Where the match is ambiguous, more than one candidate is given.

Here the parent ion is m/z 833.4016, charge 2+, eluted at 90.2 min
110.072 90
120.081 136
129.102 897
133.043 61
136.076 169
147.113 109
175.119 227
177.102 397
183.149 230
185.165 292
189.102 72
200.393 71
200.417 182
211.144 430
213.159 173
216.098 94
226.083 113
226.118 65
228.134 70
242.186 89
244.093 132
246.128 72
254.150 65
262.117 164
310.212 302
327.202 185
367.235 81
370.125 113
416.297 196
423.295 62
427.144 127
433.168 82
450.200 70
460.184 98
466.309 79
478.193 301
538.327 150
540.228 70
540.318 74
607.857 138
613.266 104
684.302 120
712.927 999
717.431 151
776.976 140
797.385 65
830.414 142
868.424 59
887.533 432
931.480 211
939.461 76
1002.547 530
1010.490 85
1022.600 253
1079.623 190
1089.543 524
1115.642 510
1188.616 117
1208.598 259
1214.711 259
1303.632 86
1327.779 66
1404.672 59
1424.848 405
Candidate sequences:
1. [Carbamidomethyl]-FGTDVSATGNANLWR (favoured)
Precursor neutral mass: 1664.789 Da
Annotated peaks:
immonium F 120.08
y1 175.12
a1 177.10
b2 262.12
a4 450.20
b4-H2O 460.18
b4 478.19
y7 830.41
y8 931.48
y10 1089.54
y11 1188.62
y12 1303.63
y13 1404.67

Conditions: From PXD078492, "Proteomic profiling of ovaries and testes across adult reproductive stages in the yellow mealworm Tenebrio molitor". The sample was obtained from Tenebrio molitor. Experimental condition: material: ovary; time: 1 days post-eclosion. Proteolytic enzyme: trypsin. Spectra were acquired by HCD fragmentation; the instrument was Q Exactive HF.